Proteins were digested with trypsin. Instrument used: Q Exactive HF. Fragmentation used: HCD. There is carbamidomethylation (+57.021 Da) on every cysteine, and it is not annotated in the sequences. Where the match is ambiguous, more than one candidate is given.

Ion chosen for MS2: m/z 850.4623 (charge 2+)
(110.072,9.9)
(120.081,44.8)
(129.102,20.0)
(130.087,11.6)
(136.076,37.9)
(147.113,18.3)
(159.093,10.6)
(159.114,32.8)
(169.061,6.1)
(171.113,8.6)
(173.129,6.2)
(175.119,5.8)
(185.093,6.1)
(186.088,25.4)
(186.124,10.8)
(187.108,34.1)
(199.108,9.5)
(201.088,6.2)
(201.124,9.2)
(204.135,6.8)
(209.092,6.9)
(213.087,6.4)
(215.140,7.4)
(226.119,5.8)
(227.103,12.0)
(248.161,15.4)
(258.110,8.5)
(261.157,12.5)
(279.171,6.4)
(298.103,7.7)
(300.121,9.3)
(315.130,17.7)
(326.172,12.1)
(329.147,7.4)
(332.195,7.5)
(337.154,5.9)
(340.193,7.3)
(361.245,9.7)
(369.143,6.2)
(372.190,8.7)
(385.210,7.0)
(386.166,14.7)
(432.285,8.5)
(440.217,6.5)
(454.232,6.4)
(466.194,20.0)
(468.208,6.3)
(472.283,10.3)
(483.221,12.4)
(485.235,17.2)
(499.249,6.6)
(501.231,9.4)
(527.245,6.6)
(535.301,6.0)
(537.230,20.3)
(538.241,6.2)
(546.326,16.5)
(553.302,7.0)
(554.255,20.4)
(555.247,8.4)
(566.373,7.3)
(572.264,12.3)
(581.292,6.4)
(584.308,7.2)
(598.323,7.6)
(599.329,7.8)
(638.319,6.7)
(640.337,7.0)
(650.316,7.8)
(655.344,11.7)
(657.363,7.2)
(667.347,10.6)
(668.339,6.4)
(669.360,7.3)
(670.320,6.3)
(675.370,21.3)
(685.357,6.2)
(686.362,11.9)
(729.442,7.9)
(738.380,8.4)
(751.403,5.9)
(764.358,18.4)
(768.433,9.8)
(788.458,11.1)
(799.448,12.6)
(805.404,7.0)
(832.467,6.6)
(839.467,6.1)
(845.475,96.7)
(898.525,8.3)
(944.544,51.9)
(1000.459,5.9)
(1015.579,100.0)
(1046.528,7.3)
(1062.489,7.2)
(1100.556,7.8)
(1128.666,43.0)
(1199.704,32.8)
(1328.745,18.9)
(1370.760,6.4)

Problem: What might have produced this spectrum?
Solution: SVGQEAIAVGIENAITK
Estimated confidence: 99%

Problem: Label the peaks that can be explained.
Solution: {"y1-H2O": 129.102, "y1-NH3": 130.087, "y1": 147.113, "a2": 159.114, "internal AV": 171.113, "internal GQ": 186.088, "b2": 187.108, "internal EA": 201.088, "internal IT": 215.140, "b3-H2O": 226.119, "y2": 248.161, "internal QE": 258.110, "internal GQE": 315.130, "internal QEA": 329.147, "y3": 361.245, "b4": 372.190, "internal EAIA": 385.210, "internal GQEA": 386.166, "y4": 432.285, "b5-H2O": 483.221, "b5": 501.231, "y5": 546.326, "b6-H2O": 554.255, "b6-NH3": 555.247, "b6": 572.264, "y6-H2O": 657.363, "b7-H2O": 667.347, "y6": 675.370, "b7": 685.357, "b8-H2O": 738.380, "y7": 788.458, "y8": 845.475, "y9": 944.544, "y10": 1015.579, "y11": 1128.666, "y12": 1199.704, "y13": 1328.745}

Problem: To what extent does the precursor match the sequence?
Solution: Error in ppm: -3.0 (calculated m/z 850.4649).

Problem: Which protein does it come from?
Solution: Pyruvate dehydrogenase E1 component subunit alpha, mitochondrial (PDA1, P16387), residues 114 to 130.